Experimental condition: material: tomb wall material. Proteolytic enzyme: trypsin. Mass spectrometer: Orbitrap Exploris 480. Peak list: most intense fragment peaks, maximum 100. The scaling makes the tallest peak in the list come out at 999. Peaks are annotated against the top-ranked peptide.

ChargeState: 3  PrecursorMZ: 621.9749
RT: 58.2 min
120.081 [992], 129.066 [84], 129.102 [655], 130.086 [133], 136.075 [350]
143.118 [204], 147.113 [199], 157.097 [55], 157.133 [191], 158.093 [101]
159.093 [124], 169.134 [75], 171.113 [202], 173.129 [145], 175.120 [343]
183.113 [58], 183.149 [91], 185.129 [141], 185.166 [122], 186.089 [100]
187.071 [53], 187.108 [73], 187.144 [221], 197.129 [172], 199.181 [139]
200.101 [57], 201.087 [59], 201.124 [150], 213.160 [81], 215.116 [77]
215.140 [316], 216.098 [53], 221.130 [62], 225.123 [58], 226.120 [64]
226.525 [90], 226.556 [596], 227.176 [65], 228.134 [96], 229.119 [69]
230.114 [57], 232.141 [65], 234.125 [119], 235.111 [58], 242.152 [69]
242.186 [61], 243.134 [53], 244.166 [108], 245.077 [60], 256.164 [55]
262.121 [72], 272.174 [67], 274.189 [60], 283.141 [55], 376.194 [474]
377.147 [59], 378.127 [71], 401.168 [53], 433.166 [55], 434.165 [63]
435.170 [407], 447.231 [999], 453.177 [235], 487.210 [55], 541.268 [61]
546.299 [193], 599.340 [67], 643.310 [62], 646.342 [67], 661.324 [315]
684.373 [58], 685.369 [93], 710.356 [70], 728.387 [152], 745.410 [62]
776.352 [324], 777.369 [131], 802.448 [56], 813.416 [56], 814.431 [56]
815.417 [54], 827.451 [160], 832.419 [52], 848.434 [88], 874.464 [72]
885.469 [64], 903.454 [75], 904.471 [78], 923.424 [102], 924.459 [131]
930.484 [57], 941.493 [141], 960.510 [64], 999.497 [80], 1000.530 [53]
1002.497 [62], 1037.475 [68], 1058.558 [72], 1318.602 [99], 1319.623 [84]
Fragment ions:
120.081 → imm. F
158.093 → y1-NH3
175.120 → y1
215.116 → y2-NH3
216.098 → AGS internal
228.134 → VAG internal
232.141 → y2
242.186 → b2
376.194 → y4
377.147 → NFD internal
378.127 → FDD internal
401.168 → DDVA internal
447.231 → y5
546.299 → y6
599.340 → b5
643.310 → y7-H2O
661.324 → y7
728.387 → b6
776.352 → y8
827.451 → b7
923.424 → y9
924.459 → b8-NH3
941.493 → b8
1037.475 → y10
1318.602 → b11
Sequence: LKELDEVNFDDVAGSGR
ID confidence: almost certain
Other candidates: none
Mods: none
Molecular formula: C79H126N22O30
Theoretical neutral mass: 1862.9010 Da
Intensity explained: 38%
Backbone bonds with an ion: 12 of 16
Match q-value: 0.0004
Precursor neutral mass: 1862.903 Da